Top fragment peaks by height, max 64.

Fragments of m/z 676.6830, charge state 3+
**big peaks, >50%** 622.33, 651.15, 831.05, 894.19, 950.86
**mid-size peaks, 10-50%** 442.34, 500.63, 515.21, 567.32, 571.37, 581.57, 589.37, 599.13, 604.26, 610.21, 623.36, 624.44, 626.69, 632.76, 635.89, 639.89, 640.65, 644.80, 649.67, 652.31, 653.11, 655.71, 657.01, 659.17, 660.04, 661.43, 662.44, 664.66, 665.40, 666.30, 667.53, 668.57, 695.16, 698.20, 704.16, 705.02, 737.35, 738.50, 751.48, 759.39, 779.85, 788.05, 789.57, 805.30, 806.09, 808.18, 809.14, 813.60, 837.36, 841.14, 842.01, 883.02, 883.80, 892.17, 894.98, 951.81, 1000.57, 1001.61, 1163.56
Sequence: KIDIQC[Carbamidomethyl]LEYKDPYASGK (high, 99%)
PTMs: carbamidomethylation on C6
Explained intensity: 31%
Bonds covered: 8 of 16
Measured neutral mass: 2027.027 Da
Order taken from the database: D3-I4, Q5-C6, L7-E8, P12-K17
Matched peaks: 622.33 y6, 623.36 y6 13C, 635.89 y11++, 704.16 b11++, 737.35 y7, 738.50 y7 13C, 779.85 y13++, 894.19 y15++, 950.86 y16++, 1000.57 b8, 1001.61 b8 13C, 1163.56 b9

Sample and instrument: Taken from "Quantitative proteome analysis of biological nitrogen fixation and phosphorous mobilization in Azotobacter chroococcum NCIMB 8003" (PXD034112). Sample conditions: organism: Azotobacter chroococcum; strain: NCIMB 8003; material: cells. Proteolytic enzyme: trypsin. Instrument used: Orbitrap Fusion. Fragmentation used: CID. Fragment m/z values are accurate only to about 0.5.